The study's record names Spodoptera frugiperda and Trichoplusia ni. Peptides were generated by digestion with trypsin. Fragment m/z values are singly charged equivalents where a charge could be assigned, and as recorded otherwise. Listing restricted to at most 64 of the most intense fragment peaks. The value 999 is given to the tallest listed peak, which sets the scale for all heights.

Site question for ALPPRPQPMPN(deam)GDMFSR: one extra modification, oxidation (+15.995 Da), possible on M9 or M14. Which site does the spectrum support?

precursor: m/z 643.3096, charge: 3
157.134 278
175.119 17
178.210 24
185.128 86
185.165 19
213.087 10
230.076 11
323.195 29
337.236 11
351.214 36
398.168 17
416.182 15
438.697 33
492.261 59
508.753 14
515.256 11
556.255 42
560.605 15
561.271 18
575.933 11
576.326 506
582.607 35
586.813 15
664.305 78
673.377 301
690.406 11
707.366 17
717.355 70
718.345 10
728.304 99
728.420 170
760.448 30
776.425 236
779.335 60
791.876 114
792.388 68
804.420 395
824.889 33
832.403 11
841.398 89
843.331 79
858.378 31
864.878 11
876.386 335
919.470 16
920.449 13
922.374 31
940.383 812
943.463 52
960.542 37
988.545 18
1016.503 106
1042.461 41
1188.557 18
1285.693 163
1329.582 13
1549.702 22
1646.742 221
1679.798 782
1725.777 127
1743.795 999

The observation of y6 at 728.304, y7 at 843.331 and y8 at 940.383 is consistent with M14 and inconsistent with M9. The location is M14: ALPPRPQPMPN(deam)GDM(ox)FSR.

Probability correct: 99%
Fragment annotation:
y1: 175.119
y4: 556.255
y6: 728.304
y7: 843.331
y8: 940.383
y13: 1549.702
y14: 1646.742
y15: 1743.795
b2: 185.128
b7: 760.448
b9: 988.545
y4-CH4SO: 492.261
y6-CH4SO: 664.305
y7-CH4SO: 779.335
y8-CH4SO: 876.386
y8-H2O: 922.374
y12-CH4SO: 1329.582
y15-CH4SO: 1679.798
y15-H2O: 1725.777
b15-H2O²⁺: 824.889
a2: 157.134
a9: 960.542
internal PN(deam): 213.087
internal PPR: 351.214
internal PPRPQ: 576.326
internal PPRPQP: 673.377
internal PRPQPM: 707.366